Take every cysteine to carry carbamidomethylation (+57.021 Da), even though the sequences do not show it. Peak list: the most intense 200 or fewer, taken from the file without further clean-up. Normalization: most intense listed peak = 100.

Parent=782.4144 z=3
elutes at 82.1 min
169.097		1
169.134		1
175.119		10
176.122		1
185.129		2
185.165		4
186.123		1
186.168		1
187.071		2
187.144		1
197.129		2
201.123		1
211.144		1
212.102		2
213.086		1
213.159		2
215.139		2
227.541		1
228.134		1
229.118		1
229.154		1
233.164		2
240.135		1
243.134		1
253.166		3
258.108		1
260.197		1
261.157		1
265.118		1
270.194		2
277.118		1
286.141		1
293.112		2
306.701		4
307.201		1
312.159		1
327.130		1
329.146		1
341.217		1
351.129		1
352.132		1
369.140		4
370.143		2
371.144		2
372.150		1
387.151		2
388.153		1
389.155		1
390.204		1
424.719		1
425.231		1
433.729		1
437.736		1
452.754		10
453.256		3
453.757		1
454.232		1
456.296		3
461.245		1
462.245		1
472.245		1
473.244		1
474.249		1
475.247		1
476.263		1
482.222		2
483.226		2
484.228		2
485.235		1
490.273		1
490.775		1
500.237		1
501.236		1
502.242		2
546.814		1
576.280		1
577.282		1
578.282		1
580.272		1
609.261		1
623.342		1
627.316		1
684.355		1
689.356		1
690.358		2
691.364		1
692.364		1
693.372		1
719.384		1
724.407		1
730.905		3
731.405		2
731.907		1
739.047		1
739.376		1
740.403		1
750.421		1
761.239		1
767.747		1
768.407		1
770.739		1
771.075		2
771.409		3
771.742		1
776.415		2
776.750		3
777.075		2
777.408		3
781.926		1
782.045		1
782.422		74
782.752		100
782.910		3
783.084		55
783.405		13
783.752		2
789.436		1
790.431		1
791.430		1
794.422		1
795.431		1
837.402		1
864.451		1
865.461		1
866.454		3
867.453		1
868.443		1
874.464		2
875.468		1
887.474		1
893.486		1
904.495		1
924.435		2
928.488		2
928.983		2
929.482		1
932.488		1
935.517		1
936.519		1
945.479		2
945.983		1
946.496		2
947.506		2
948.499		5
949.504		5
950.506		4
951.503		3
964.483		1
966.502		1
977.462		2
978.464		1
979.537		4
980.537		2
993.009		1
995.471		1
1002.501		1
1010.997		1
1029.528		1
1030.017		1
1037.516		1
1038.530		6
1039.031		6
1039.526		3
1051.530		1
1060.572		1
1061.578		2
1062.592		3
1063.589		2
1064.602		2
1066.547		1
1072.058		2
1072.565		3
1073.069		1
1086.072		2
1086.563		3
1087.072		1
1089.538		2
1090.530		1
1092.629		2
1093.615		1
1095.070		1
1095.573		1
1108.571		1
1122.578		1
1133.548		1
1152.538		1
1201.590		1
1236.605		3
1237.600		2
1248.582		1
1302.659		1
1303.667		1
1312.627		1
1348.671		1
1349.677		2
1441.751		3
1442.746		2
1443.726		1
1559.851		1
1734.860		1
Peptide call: LRGYGATFLIFSDYERPAIR (probable)
Mods: none | Elemental formula: C109H165N29O29 | Monoisotopic mass: 2344.2328 Da | Share of listed intensity explained: 61% | Bonds covered: 12 of 19 | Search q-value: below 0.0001 | From protein: Transketolase (tkt, Q1CVV7) | Residues the ladder does not order: L1-R2, G3-Y4, G5-A6, F11-D13, Y14-E15, P17-A18
Labelled peaks: y1 = 175.119, y1 isotope = 176.122, b2-17 = 253.166, b2 = 270.194, y5^2+ = 306.701, y5^2+ isotope = 307.201, b8-18^2+ = 424.719, b8^2+ = 433.729, y7^2+ = 452.754, y7^2+ isotope = 453.256, y7^2+ 2nd isotope = 453.757, y4 = 456.296, b4 = 490.273, b10^2+ = 546.814, y10^2+ = 627.316, b7 = 719.384, y6-17 = 724.407, y12^2+ = 740.403, parent-18^3+ = 776.415, parent-17^3+ = 776.750, parent^3+ = 782.422, parent^3+ isotope = 782.752, parent^3+ 2nd isotope = 783.084, y14^2+ = 864.451, b8 = 866.454, b8 isotope = 867.453, y7-17 = 887.474, y7 = 904.495, y16^2+ = 928.488, y16^2+ isotope = 928.983, y16^2+ 2nd isotope = 929.482, b16^2+ = 945.479, b16^2+ isotope = 945.983, b9 = 979.537, b9 isotope = 980.537, y8-17 = 1002.501, b18^2+ = 1029.528, y18^2+ = 1038.530, y18^2+ isotope = 1039.031, y18^2+ 2nd isotope = 1039.526, b19^2+ = 1086.072, y9-17 = 1089.538, b10 = 1092.629, y10-17 = 1236.605, y10-17 isotope = 1237.600, y11-17 = 1349.677, b13 = 1441.751, b13 isotope = 1442.746
Probable second peptide in the scan: EYVPNPDNAPVDLSFNTWNR (3+), giving b2 = 293.112, y6 = 837.402, y7 = 924.435, y8 = 1037.516, y9 = 1152.538, y11 = 1348.671

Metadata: Sample from Myxococcus xanthus DK 1622. Recorded for this sample: strain: DK1622 derivative. The digest was prepared with trypsin. The instrument was Q Exactive.